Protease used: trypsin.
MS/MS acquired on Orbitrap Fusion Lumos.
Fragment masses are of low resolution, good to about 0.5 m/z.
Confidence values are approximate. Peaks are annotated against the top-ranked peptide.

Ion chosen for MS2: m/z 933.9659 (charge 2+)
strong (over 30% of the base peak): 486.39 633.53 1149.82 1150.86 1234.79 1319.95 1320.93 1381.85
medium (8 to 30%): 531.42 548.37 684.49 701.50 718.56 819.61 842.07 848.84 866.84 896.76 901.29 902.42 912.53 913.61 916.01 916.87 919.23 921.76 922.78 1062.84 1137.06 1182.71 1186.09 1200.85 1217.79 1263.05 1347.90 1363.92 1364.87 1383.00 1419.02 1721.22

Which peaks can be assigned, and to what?
y4 = 486.39 | y5 = 633.53 | y7 = 819.61 | y9 = 1062.84 | y10 = 1149.82 | y11 = 1263.05 | y12 = 1319.95 | y13 = 1419.02 | y15++ = 848.84 | b5 = 548.37 | b7 = 718.56 | b12 = 1234.79 | b13 = 1381.85 | b16 = 1721.22 | y16-H2O++ = 896.76 | b5-NH3 = 531.42 | b7-NH3 = 701.50 | b12-NH3 = 1217.79 | b13-H2O = 1363.92 | b13-NH3 = 1364.87 | y10 isotope = 1150.86 | y12 isotope = 1320.93 | b13 isotope = 1383.00

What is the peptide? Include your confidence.
GNYNVGISDQSVFPEIK (confidence 0.99)

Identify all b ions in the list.
b5, b7, b12, b13 and b16.

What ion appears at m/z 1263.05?
m/z 1263.05 represents y11, namely the last 11 residues (ISDQSVFPEIK), charge 1+.